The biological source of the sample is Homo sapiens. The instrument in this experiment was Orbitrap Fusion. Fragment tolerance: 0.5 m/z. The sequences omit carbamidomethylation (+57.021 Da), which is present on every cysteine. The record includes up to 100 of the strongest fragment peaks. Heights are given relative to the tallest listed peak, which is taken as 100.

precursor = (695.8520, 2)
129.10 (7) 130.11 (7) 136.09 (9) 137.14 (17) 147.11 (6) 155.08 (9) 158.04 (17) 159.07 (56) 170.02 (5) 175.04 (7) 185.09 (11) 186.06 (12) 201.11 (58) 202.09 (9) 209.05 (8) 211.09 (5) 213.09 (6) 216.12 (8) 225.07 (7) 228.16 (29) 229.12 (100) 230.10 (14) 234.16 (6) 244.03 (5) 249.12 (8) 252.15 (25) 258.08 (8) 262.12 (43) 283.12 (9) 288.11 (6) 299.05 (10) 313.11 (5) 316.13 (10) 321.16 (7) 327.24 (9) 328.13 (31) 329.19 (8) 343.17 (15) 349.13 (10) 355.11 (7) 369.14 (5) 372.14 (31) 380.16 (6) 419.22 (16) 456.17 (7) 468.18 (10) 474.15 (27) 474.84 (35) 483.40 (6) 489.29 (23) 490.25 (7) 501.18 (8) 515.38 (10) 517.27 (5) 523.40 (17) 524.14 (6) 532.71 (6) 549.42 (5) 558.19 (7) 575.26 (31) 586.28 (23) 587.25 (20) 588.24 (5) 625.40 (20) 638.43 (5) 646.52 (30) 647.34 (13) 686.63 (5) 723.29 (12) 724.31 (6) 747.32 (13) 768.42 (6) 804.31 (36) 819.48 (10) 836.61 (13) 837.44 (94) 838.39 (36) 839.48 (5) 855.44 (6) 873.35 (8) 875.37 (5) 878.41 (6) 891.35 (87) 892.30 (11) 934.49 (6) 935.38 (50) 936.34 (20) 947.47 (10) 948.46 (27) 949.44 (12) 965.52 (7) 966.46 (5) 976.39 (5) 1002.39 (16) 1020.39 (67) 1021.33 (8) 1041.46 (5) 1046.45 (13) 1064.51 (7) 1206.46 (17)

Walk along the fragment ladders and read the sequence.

For precursor m/z 695.8520 and charge 2+: neutral mass 1389.689 Da.

y series | from C-terminus | start H2O + H+ (19.018):
y? 155.08: +136.06 = residues left unassigned
y? 252.15: +97.07 = P
y? 419.22: +167.07 = residues left unassigned
y? 587.25: +168.03 = a gap consistent with A + P
y? 723.29: +136.04 = residues left unassigned
y? 838.39: +115.10 = D
y? 935.38: +96.99 = P
The last y ion falls 455.32 short of MH+, which corresponds to residues left unassigned

b ions read from the N-terminal end; the starting point is a proton (1.007):
b2 229.12: +228.11 = a gap consistent with D + L/I, or E + V, or M + P, or N + N
b3 328.13: +99.01 = V
b4 456.17: +128.04 = K/Q
b? 804.31: +348.14 = residues left unassigned

Together the steps give <gap 228.11>V(K/Q)PD<gap 136.04><gap 168.03><gap 167.07>P<gap 136.06>, with each open stretch written as its mass.

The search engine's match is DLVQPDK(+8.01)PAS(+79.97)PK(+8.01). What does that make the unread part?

228.11: DL, 228.111 by calculation
136.04: K(+8.01), 136.109 by calculation
168.03: PA, 168.090 by calculation
167.07: S(+79.97), 166.998 by calculation
136.06: K(+8.01), 136.109 by calculation
Its calculated mass is 1389.688 Da, and the precursor gives 1389.689.

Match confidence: 99%
Ion assignments: 137.14 y1-H2O, 155.08 y1, 201.11 a2, 211.09 b2-H2O, 229.12 b2, 234.16 y2-H2O, 252.15 y2, 321.16 y3-H3PO4, 328.13 b3, 419.22 y3, 456.17 b4, 468.18 y8++, 483.40 y9-H3PO4++, 489.29 y5-H3PO4, 523.40 y9-H2O++, 587.25 y5, 588.24 y5 isotope, 625.40 y6-H3PO4, 638.43 y11++, 646.52 precursor-H3PO4++, 723.29 y6, 724.31 y6 isotope, 804.31 b7, 837.44 y8-H3PO4, 838.39 y7, 839.48 y7 isotope, 935.38 y8, 936.34 y8 isotope, 965.52 y9-H3PO4, 966.46 y9-H3PO4 isotope, 1041.46 b10-H3PO4, 1046.45 y9-NH3, 1064.51 y10-H3PO4